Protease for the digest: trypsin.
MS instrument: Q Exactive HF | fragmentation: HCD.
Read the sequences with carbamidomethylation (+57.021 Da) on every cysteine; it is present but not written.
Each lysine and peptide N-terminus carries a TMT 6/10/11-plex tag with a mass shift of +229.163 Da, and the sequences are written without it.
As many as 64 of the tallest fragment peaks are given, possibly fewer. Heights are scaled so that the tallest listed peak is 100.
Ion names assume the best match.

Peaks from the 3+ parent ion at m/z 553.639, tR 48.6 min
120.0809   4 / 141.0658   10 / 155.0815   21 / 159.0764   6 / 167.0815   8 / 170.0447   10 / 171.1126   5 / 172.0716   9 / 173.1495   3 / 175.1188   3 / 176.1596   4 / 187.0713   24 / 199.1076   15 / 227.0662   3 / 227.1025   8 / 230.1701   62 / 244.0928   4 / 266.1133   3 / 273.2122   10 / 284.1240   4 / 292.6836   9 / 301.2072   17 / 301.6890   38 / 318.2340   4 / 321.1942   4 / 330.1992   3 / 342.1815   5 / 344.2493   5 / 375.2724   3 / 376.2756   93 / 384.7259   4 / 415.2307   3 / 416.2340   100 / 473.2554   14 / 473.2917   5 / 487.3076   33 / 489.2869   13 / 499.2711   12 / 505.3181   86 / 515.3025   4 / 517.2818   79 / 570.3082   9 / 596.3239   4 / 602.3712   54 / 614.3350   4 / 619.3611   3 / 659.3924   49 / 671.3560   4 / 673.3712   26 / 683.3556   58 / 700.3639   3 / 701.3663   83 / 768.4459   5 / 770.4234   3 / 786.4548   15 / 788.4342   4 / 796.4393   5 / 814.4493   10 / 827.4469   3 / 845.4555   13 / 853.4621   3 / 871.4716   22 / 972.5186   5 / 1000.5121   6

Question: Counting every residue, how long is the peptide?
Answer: Number of residues: 12.

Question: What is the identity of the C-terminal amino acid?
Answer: Lysine [K].

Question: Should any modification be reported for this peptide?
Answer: No.

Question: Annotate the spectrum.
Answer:
| m/z | ion |
|---|---|
| 155.0815 | int. GP |
| 159.0764 | int. GE-CO |
| 171.1126 | int. LG |
| 187.0713 | int. GE |
| 199.1076 | int. TP |
| 227.1025 | int. PE |
| 230.1701 | tag ion |
| 244.0928 | int. GEG |
| 266.1133 | int. EGP-H2O |
| 273.2122 | a1 |
| 284.1240 | int. EGP |
| 292.6836 | y3-H2O^2 |
| 301.2072 | b1 |
| 301.6890 | y3^2 |
| 321.1942 | y4-H2O^2 |
| 330.1992 | y4^2 |
| 376.2756 | y1 |
| 415.2307 | y10^3 |
| 416.2340 | b2 |
| 487.3076 | y2-H2O |
| 489.2869 | a3 |
| 499.2711 | b3-H2O |
| 505.3181 | y2 |
| 517.2818 | b3 |
| 596.3239 | b4-H2O |
| 602.3712 | y3 |
| 614.3350 | b4 |
| 659.3924 | y4 |
| 673.3712 | a5 |
| 683.3556 | b5-H2O |
| 701.3663 | b5 |
| 770.4234 | y5-H2O |
| 786.4548 | a6 |
| 788.4342 | y5 |
| 796.4393 | b6-H2O |
| 814.4493 | b6 |
| 827.4469 | y6-H2O |
| 845.4555 | y6 |
| 853.4621 | b7-H2O |
| 871.4716 | b7 |
| 972.5186 | a8 |
| 1000.5121 | b8 |

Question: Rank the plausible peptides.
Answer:
#1 ADTPSLGEGPEK: firm, 99%